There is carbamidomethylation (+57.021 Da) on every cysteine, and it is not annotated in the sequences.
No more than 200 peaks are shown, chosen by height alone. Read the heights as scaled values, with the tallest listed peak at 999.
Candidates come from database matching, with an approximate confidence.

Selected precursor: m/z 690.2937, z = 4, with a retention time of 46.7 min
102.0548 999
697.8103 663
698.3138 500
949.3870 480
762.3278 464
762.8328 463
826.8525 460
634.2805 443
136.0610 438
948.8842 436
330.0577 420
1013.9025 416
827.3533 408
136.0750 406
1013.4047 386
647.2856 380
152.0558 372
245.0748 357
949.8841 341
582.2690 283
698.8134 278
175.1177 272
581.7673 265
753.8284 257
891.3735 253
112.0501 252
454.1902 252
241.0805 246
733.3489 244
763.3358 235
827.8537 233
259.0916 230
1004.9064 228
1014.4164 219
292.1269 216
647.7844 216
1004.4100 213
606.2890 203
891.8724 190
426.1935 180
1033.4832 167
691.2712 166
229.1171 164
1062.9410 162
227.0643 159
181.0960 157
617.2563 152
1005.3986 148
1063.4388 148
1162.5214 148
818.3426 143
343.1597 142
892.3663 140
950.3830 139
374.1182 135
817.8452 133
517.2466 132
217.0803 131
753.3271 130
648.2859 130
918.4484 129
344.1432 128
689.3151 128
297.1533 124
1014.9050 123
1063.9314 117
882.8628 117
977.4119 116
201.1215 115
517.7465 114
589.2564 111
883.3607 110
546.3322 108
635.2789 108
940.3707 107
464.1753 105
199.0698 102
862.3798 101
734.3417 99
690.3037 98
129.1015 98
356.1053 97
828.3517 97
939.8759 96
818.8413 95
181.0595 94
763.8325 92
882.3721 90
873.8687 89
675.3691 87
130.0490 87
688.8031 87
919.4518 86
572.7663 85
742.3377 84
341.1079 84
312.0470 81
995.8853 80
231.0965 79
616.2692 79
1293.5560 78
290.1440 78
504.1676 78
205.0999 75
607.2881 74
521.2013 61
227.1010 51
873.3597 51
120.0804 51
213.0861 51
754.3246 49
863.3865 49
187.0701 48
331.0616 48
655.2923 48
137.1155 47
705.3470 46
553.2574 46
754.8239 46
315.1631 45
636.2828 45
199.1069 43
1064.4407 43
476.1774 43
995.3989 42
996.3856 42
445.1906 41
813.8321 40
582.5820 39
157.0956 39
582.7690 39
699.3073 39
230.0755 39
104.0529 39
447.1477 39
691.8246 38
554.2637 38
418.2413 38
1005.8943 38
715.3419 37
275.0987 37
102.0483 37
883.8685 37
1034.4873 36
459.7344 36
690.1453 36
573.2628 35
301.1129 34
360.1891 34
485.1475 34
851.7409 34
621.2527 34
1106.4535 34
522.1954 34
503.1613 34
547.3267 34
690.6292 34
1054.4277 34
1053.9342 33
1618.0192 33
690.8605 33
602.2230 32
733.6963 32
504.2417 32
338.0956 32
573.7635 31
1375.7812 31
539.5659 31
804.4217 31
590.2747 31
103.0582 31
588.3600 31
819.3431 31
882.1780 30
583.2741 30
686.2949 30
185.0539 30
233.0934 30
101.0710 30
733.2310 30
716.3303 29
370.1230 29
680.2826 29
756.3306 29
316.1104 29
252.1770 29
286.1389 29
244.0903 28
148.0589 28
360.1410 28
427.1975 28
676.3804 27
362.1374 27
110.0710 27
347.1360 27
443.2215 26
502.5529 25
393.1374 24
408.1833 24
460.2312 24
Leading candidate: YQGDGIVEDEEETMEN[Deamidated]NEEKKDR [fairly high]
Modified residues: deamidation on N16 | Molecular formula: C111H172N30O50S | Explained intensity: 72% | Bonds covered: 20 of 22 | Organism: Homo sapiens | Neutral mass: 2757.146 Da | Stretches of unproven order: Y1-Q2, G3-D4
Ion assignments:
* 102.05 = immonium E
* 697.81 = y11 2+
* 698.31 = y11 2+ isotope
* 949.39 = y15 2+ isotope
* 762.33 = y12 2+
* 762.83 = y12 2+ isotope
* 826.85 = y13 2+
* 634.28 = b6
* 948.88 = y15 2+
* 1013.90 = y16 2+ isotope
* 827.35 = y13 2+ isotope
* 136.08 = immonium Y
* 1013.40 = y16 2+
* 647.29 = y10 2+
* 245.07 = int(ED)
* 949.88 = y15 2+ 2nd isotope
* 582.27 = y9 2+ isotope
* 698.81 = y11 2+ 2nd isotope
* 175.12 = y1
* 581.77 = y9 2+
* 891.37 = y14 2+
* 241.08 = int(EE-H2O)
* 733.35 = b7
* 763.34 = y12 2+ 2nd isotope
* 827.85 = y13 2+ 2nd isotope
* 259.09 = int(EE)
* 1004.91 = y16-H2O 2+ isotope
* 292.13 = b2
* 647.78 = y10 2+ isotope
* 1004.41 = y16-H2O 2+
* 891.87 = y14 2+ isotope
* 1033.48 = y8
* 229.12 = int(VE)
* 1062.94 = y17 2+
* 227.06 = int(ED-H2O)
* 617.26 = b6-NH3
* 1063.44 = y17 2+ isotope
* 1162.52 = y9
* 818.34 = y13-H2O 2+ isotope
* 343.16 = int(GDGI)
* 892.37 = y14 2+ 2nd isotope
* 950.38 = y15 2+ 3rd isotope
* 374.12 = int(EDE)
* 817.85 = y13-H2O 2+
* 517.25 = y8 2+
* 217.08 = int(ED-CO)
* 753.33 = y12-H2O 2+
* 648.29 = y10 2+ 2nd isotope
* 918.45 = y7
* 344.14 = int(VED)
* 1063.93 = y17 2+ 2nd isotope
* 882.86 = y14-NH3 2+
* 977.41 = b9
* 201.12 = int(VE-CO)
* 517.75 = y8 2+ isotope
* 883.36 = y14-NH3 2+ isotope
* 546.33 = y4
* 635.28 = b6 isotope
* 940.37 = y15-H2O 2+ isotope
* 464.18 = b4
* 862.38 = b8
* 356.11 = int(EDE-H2O)
* 828.35 = y13 2+ 3rd isotope
* 939.88 = y15-H2O 2+
* 818.84 = y13-H2O 2+ 2nd isotope
* 763.83 = y12 2+ 3rd isotope
* 882.37 = y14-H2O 2+
* 675.37 = y5
* 919.45 = y7 isotope
* 572.77 = y9-H2O 2+
* 231.10 = int(ET)
* 616.27 = b6-H2O
* 1293.56 = y10
* 290.14 = y2
* 504.17 = b5-NH3
* 205.10 = int(TM-CO)
* 521.20 = b5
* 213.09 = int(ET-H2O)
* 863.39 = b8 isotope
* 705.35 = a7
* 636.28 = b6 2nd isotope
* 1064.44 = y17 2+ 3rd isotope
* 582.77 = y9 2+ 2nd isotope
* 230.08 = int(N[Deamidated]N)
* 104.05 = immonium M
* 447.15 = b4-NH3
* 418.24 = y3
* 715.34 = b7-H2O
* 275.10 = b2-NH3
* 883.87 = y14-NH3 2+ 2nd isotope
* 1034.49 = y8 isotope
* 459.73 = y7 2+
* 573.26 = y9-H2O 2+ isotope
* 301.11 = int(QGD)
* 1106.45 = b10
* 503.16 = int(EDEE)
* 1054.43 = y17-H2O 2+ isotope
* 1053.93 = y17-H2O 2+
* 573.76 = y9-H2O 2+ 2nd isotope
* 804.42 = y6
* 103.06 = immonium E isotope
* 819.34 = y13-H2O 2+ 3rd isotope
* 583.27 = y9 2+ 3rd isotope
* 233.09 = int(TM)
* 101.07 = immonium Q
* 286.14 = int(DGI)
* 244.09 = int(NE)
* 362.14 = int(ETM)

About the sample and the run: Sample origin: Homo sapiens. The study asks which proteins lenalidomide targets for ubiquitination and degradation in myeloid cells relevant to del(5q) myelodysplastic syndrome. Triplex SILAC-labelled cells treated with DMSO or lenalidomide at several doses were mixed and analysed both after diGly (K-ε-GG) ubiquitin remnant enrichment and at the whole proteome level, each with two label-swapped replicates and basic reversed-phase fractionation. The protease here was trypsin. The fragments were produced by HCD.